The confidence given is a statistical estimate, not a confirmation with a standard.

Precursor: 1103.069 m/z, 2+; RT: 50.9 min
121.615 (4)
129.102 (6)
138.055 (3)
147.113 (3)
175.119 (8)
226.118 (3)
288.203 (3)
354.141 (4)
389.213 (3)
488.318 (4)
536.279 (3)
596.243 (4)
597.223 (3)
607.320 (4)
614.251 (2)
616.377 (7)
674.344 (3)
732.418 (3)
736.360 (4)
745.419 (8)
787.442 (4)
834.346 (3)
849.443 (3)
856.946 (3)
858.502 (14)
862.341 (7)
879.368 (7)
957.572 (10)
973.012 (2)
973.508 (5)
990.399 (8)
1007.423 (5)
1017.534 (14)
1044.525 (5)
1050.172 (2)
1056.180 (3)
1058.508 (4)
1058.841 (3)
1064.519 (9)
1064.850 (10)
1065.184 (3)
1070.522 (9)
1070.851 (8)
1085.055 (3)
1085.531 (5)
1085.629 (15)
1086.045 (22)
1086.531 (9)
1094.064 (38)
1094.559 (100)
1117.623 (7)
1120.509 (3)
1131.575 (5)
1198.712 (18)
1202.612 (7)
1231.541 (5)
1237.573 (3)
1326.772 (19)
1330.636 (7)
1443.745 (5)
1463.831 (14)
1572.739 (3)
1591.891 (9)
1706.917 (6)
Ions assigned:
1094.559  precursor-NH3(2+)
1094.064  precursor-H2O(2+)
1326.772  y11
1198.712  y10
1085.629  y9
1463.831  y12
858.502  y7
957.572  y8
1591.891  y13
175.119  y1
990.399  b8-NH3
745.419  y6
616.377  y5
862.341  b7-NH3
879.368  b7
1706.917  y14
1007.423  b8
973.508  y16-NH3(2+)
1231.541  b10-NH3
488.318  y4
596.243  b5-H2O
354.141  b3-NH3
787.442  y13-H2O(2+)
597.223  b5-NH3
1120.509  b9
288.203  y2
732.418  y12(2+)
1572.739  b13-NH3
973.012  y16-H2O(2+)
614.251  b5
Candidates:
1. QNQQDQHQIQVLEQSILR, near certain, 99%
Modified residues: none; Elemental formula: C92H153N31O32; Monoisotopic mass: 2204.1298 Da; Explained intensity: 65%; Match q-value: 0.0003; From protein: Palmdelphin (PALMD, Q9NP74); Residues: 67-84; Measured neutral mass: 2204.123 Da; Order not fixed by the main ion series: Q1-Q4, S15-I16

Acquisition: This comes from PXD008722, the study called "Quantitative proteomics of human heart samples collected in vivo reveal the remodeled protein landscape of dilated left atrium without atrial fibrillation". Taxon: Homo sapiens. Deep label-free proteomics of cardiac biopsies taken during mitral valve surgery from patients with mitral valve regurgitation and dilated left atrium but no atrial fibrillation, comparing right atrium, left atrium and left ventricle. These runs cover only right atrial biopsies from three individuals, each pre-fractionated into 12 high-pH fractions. Sample details: material: right atrium biopsy; clinical group: mitral valve regurgitation; fraction: 1. Digestion protease: trypsin. Recorded with HCD fragmentation (instrument: Q Exactive).